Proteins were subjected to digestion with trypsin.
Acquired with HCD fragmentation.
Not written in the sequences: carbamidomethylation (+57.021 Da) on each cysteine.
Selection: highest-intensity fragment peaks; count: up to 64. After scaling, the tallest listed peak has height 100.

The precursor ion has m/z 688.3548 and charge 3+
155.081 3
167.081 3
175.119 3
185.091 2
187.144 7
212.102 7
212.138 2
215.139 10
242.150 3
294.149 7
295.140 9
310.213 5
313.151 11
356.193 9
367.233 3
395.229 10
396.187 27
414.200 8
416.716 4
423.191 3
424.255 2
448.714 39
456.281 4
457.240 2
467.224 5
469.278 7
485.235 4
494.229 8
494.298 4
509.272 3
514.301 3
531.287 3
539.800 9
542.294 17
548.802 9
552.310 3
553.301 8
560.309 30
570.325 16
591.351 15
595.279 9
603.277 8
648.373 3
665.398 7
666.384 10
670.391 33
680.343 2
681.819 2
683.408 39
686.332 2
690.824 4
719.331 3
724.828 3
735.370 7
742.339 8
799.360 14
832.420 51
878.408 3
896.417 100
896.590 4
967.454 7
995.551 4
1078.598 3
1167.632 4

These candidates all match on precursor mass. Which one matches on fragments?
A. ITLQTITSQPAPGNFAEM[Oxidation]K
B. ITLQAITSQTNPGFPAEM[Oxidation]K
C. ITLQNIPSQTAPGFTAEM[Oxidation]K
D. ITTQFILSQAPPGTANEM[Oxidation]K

Answer: C
Matches (b and y ions) = 7 for A, 6 for B, 17 for C and 5 for D.

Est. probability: 0.99
Ions assigned: y2 at 294.149, y3 at 423.191, y3++ at 212.102, y4 at 494.229, y5 at 595.279, y6 at 742.339, y7 at 799.360, y8 at 896.417, y8++ at 448.714, y9 at 967.454, y13++ at 690.824, b2 at 215.139, b4 at 456.281, b5 at 570.325, b6 at 683.408, b9 at 995.551, b11 at 1167.632, y7-CH4SO at 735.370, y8-CH4SO at 832.420, y8-H2O at 878.408, y8-CH4SO++ at 416.716, y13-H2O++ at 681.819, b3-H2O at 310.213, b5-H2O at 552.310, b5-NH3 at 553.301, b6-H2O at 665.398, b6-NH3 at 666.384, b10-H2O at 1078.598, a2 at 187.144, int. PG at 155.081, int. PS-H2O at 167.081, int. PS at 185.091, int. LQ at 242.150, int. PSQ-H2O at 295.140, int. PSQ at 313.151, int. LQN at 356.193, int. PSQT at 414.200, int. TLQN at 457.240, int. LQNI at 469.278, int. PSQTA at 485.235, int. PGFTAE at 603.277